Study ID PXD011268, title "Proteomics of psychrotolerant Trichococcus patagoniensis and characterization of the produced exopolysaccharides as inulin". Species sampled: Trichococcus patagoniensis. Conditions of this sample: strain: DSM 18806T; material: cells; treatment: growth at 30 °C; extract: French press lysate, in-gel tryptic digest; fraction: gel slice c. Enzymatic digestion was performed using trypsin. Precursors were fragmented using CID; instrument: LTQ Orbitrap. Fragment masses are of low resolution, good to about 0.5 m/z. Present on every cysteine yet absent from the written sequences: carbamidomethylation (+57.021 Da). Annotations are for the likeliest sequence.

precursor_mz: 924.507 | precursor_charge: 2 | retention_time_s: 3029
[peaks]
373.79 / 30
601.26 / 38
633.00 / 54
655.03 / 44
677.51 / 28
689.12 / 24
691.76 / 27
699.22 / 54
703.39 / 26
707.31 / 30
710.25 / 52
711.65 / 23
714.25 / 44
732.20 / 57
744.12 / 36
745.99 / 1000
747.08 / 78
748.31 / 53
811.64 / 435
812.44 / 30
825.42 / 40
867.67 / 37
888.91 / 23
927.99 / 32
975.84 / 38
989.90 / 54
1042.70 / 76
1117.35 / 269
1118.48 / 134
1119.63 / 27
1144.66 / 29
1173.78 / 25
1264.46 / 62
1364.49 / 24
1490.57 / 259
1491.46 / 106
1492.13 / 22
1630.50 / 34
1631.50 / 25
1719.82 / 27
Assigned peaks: y10+ at 1117.35; y11+ at 1264.46; y13+ at 1490.57; y13++ at 745.99; y14++ at 811.64; y15++ at 867.67; b14+ at 1630.50; a6+ at 703.39; y10+ iso1 at 1118.48; y13+ iso1 at 1491.46; b14+ iso1 at 1631.50
Rank 1: LLMPEFPVEKFVEAAK
ID confidence: high, 90%
Modifications: none
Explained intensity: 68%
Bonds covered: 6 of 15
Protein match: Branched-chain-amino-acid aminotransferase (C8U37_1301, A0A2T5I8S7)
Measured neutral mass: 1846.999 Da